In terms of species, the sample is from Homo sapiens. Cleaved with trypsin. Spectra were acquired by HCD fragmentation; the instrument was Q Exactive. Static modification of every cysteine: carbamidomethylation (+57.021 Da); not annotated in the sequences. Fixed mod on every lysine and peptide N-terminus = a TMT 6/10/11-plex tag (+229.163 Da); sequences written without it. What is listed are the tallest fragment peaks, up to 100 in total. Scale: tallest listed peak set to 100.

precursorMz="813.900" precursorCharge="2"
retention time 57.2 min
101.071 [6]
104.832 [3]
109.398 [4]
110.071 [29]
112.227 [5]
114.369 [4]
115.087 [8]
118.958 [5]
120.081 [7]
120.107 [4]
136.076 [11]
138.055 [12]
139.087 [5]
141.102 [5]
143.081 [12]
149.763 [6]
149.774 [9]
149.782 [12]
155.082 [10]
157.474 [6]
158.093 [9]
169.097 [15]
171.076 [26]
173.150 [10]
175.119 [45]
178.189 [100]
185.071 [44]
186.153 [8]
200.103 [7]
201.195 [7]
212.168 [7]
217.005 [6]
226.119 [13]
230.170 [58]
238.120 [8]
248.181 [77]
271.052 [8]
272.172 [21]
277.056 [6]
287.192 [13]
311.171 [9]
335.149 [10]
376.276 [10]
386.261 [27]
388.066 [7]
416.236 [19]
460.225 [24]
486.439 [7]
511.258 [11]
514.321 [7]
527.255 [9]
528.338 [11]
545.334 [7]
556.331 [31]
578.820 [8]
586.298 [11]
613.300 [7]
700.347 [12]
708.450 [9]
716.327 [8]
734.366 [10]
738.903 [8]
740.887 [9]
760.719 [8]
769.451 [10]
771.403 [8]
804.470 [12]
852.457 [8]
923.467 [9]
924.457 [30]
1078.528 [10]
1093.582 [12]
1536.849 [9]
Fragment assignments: nothing assigned
Matches: unknown
Observed mass: 1625.785 Da